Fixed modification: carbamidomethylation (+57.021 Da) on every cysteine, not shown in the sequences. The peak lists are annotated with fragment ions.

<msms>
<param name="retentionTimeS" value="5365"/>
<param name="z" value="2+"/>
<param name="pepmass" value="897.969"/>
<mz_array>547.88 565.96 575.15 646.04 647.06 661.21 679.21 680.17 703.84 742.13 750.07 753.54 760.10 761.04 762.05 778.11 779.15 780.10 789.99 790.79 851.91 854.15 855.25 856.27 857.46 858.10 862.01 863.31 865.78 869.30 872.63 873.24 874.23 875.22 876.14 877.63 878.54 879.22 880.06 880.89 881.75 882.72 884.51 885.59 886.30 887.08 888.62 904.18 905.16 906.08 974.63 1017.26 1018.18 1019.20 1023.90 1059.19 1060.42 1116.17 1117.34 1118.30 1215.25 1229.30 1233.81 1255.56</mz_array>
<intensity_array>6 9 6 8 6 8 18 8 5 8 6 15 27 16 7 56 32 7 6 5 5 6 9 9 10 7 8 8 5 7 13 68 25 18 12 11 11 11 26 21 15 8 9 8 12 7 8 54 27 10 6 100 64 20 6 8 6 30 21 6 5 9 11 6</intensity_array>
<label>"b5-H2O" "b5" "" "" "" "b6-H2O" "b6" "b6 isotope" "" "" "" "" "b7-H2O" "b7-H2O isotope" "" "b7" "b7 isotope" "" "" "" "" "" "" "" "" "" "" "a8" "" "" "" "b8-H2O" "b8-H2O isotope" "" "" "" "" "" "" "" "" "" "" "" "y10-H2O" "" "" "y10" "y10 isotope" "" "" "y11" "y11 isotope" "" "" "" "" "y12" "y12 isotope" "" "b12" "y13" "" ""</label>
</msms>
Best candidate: SSYDLIVLPGGLGGAQTF
Match probability: 0.40

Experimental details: Untargeted LC-MS runs of samples labelled Opuntia (prickly pear cactus), in two groups coded E and EndoR that were acquired on different occasions. Proteins were proteolysed with trypsin. The peptide ions were fragmented by CID. Fragments were measured at unit resolution, so match them within 0.5 m/z.